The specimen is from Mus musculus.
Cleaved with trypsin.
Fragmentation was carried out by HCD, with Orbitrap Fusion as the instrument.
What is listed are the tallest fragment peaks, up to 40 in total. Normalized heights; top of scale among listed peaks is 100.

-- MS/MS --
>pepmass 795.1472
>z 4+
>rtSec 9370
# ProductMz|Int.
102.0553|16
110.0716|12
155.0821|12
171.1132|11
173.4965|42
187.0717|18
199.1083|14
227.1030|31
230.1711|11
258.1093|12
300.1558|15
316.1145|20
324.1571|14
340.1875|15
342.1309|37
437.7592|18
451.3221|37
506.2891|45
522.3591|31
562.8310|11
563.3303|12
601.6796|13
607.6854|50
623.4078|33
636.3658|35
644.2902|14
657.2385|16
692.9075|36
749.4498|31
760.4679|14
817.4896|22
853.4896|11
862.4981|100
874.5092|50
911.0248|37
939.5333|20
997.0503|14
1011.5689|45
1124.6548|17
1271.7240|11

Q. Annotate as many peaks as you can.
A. 451.3221: y1, 522.3591: y2, 623.4078: y3, 760.4679: y4, 817.4896: y5, 874.5092: y6, 437.7592: y6^2, 1011.5689: y7, 506.2891: y7^2, 1124.6548: y8, 562.8310: y8^2, 1271.7240: y9, 636.3658: y9^2, 692.9075: y10^2, 749.4498: y11^2, 862.4981: y13^2, 911.0248: y14^2, 607.6854: y14^3, 939.5333: y15^2, 997.0503: y16^2, 171.1132: b2, 300.1558: b3, 644.2902: b6, 853.4896: y13-18^2, 155.0821: int. GP, 187.0717: int. GE, 199.1083: int. PE-28, 227.1030: int. PE, 258.1093: int. EQ, 316.1145: int. GEE, 324.1571: int. PPE, 340.1875: int. PEL, 342.1309: int. PED, 657.2385: int. PEDAED, 102.0553: E immonium, 110.0716: H immonium, 563.3303: y8^2 isotope

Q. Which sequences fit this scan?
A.
1) IGEEQSPEDAEDGPPELLFIHGGHTAK[TMTpro]: 0.99

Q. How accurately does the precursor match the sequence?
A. The m/z calculates to 795.1469, so the error is +0.3 ppm.

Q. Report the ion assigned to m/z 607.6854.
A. m/z 607.6854 is labelled y14^3, which refers to the last 14 residues (PPELLFIHGGHTAK), charge 3+.